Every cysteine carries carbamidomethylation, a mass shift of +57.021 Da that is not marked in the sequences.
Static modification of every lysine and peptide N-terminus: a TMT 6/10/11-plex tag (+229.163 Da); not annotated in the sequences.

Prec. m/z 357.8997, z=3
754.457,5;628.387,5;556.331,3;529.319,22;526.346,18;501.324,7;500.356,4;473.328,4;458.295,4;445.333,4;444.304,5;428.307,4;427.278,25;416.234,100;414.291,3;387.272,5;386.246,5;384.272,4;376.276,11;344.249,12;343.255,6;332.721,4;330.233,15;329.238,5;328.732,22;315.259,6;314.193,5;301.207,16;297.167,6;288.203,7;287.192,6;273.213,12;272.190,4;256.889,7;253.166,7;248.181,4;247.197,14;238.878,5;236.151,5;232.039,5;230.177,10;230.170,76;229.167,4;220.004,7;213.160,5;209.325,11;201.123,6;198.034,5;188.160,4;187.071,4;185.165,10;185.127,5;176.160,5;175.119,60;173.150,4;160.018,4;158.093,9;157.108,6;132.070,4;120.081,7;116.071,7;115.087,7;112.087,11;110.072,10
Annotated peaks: 112.087 imm. R-NH3; 157.108 y1-H2O; 158.093 y1-NH3; 175.119 y1; 185.165 internal IV-CO; 213.160 internal IV; 230.170 whole tag; 272.190 y4++; 273.213 a1; 301.207 b1; 314.193 y2-NH3; 328.732 y5++; 386.246 y6++; 416.234 b2; 427.278 y3-NH3; 444.304 y3; 501.324 a3; 526.346 y4-NH3; 529.319 b3; 628.387 b4; 754.457 y6-NH3
Best match: ADIVLRR
Estimated probability: 99%
Chemical formula: C44[13C]4H87N14[15N]O12
Monoisotopic mass: 1070.6763 Da
Matched intensity: 62%
Protein: CCAAT/enhancer-binding protein zeta (CEBPZ, Q03701)
Organism: Homo sapiens
Neutral mass: 1070.677 Da
Residues whose order the peaks leave open: L5-R6

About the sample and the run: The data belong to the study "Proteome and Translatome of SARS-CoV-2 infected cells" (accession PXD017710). The sample is from Homo sapiens. Sample details: run type: fraction series; material: cells; fraction: 6. Proteins were digested with trypsin. Instrument: Q Exactive HF; fragmentation: HCD.